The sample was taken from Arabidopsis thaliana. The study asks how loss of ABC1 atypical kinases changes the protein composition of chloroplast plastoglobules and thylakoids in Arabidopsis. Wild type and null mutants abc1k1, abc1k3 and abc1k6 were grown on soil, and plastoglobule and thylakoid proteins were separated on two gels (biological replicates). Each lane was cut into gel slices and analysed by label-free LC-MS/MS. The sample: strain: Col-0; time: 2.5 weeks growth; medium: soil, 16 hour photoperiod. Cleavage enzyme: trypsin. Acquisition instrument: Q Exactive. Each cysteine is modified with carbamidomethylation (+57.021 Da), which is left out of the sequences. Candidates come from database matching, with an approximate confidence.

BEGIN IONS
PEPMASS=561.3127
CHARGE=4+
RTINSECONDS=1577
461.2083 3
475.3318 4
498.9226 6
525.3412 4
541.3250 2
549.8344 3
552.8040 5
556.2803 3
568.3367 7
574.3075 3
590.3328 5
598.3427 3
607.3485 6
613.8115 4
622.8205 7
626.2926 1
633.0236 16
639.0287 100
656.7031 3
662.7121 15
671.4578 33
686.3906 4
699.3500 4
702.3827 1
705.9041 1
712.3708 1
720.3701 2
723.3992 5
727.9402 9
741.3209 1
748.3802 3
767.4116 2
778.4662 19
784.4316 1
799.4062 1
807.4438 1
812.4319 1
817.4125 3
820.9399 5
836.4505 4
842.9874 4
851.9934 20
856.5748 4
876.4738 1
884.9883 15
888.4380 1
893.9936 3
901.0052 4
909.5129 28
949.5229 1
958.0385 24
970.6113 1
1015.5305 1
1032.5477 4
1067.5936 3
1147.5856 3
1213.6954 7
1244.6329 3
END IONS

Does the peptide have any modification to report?
No modification to report.

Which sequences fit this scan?
GQAAPDFTLKDQNGKPVSLKK
Estimated confidence: firm

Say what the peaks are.
461.2083 = int. PDFT; 475.3318 = y4; 525.3412 = int. PVSLK; 541.3250 = y10-17(2+); 549.8344 = y10(2+); 568.3367 = y15(3+); 598.3427 = y11-18(2+); 607.3485 = y11(2+); 639.0287 = y17(3+); 662.7121 = y18(3+); 671.4578 = y6; 686.3906 = y19(3+); 702.3827 = int. PDFTLK; 727.9402 = y13(2+); 778.4662 = y14(2+); 842.9874 = y15-18(2+); 851.9934 = y15(2+); 856.5748 = y8; 901.0052 = y16-17(2+); 909.5129 = y16(2+); 949.5229 = y17-17(2+); 958.0385 = y17(2+); 970.6113 = y9; 1213.6954 = y11